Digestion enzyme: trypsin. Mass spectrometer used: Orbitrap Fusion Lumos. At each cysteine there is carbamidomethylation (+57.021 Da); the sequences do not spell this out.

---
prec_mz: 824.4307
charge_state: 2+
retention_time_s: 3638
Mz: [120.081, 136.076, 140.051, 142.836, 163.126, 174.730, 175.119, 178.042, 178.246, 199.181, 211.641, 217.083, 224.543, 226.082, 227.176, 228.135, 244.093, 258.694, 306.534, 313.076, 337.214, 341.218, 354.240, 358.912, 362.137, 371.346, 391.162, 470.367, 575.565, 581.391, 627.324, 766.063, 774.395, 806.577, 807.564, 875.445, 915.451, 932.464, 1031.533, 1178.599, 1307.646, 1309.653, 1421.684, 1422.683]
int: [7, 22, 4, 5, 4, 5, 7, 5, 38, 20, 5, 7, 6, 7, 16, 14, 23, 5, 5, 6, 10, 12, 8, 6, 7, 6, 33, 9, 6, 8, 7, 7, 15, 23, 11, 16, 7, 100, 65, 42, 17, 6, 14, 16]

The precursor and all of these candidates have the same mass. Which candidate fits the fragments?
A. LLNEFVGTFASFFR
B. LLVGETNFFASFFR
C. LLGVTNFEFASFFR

The answer is A. Ion matches (b and y): 11 for A, 5 for B and 5 for C.

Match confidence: almost certain, 99%
Ion assignments: {"y1": 175.119, "y5": 627.324, "y6": 774.395, "y7": 875.445, "y8": 932.464, "y9": 1031.533, "y10": 1178.599, "y11": 1307.646, "y12": 1421.684, "b2": 227.176, "b3": 341.218, "b12-NH3": 1309.653, "a2": 199.181, "internal NE-H2O": 226.082, "internal LN": 228.135, "internal NE": 244.093, "internal NEF": 391.162, "F immonium": 120.081, "y12 isotope": 1422.683}